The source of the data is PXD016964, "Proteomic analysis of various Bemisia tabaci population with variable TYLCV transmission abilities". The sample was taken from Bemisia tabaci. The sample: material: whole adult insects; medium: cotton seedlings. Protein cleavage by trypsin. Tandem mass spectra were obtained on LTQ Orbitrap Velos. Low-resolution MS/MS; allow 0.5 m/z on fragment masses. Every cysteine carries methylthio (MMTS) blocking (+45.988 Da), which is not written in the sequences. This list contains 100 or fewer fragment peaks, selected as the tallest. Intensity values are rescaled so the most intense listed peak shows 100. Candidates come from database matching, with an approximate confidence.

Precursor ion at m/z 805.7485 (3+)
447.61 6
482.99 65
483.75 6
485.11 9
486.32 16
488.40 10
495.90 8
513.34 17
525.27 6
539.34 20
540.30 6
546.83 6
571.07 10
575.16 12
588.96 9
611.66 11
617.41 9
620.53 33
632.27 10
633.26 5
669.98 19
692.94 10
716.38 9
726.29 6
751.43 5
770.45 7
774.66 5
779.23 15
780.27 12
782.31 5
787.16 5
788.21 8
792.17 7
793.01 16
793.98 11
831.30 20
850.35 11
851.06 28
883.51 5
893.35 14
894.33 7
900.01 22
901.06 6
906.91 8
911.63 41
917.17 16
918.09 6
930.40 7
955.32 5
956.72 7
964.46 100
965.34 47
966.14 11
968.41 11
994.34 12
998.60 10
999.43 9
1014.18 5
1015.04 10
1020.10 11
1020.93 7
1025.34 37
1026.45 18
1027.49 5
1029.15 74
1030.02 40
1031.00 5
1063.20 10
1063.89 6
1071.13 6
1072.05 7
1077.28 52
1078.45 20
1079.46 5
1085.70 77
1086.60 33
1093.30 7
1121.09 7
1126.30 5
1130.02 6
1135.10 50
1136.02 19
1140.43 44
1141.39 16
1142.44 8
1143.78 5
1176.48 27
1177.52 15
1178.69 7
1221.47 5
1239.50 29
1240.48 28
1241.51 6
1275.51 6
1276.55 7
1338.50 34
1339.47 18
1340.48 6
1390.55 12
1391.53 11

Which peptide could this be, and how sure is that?
RAEAFGFNAIVVDGHDVEELVK
Chance of being right: 99%
Alternatives: none found

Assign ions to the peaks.
b9 2+ 482.99 | y9 2+ 513.34 | b10 2+ 539.34 | b5 575.16 | b11 2+ 588.96 | y11 2+ 620.53 | b6 632.27 | y12 2+ 669.98 | y6 716.38 | y13 2+ 726.29 | b7 779.23 | b15 2+ 793.01 | y7 831.30 | b16 2+ 850.35 | b8 893.35 | b8 iso1 894.33 | b17 2+ 900.01 | b18 2+ 964.46 | y8 968.41 | y18 2+ 994.34 | b19-H2O 2+ 1020.10 | y9 1025.34 | y9 iso1 1026.45 | b19 2+ 1029.15 | b10 1077.28 | b10 iso1 1078.45 | b20 2+ 1085.70 | y21 2+ 1130.02 | b21 2+ 1135.10 | y10 1140.43 | y10 iso1 1141.39 | b11 1176.48 | b11 iso1 1177.52 | y11-H2O 1221.47 | y11 1239.50 | y11 iso1 1240.48 | b12 1275.51 | y12 1338.50 | y12 iso1 1339.47 | b13 1390.55 | b13 iso1 1391.53

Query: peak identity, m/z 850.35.
Ion: b16 2+. m/z: 850.35. Corresponds to the first 16 residues (RAEAFGFNAIVVDGHD), charge 2+.

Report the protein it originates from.
transketolase (BEMITA_LOCUS270, A0A9N9ZYM0), residues 252 to 273.

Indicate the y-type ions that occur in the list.
y6, y7, y8, y9, y10, y11, y12, y13, y18 and y21.

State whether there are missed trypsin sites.
Missed cleavage count: 1; located after R1.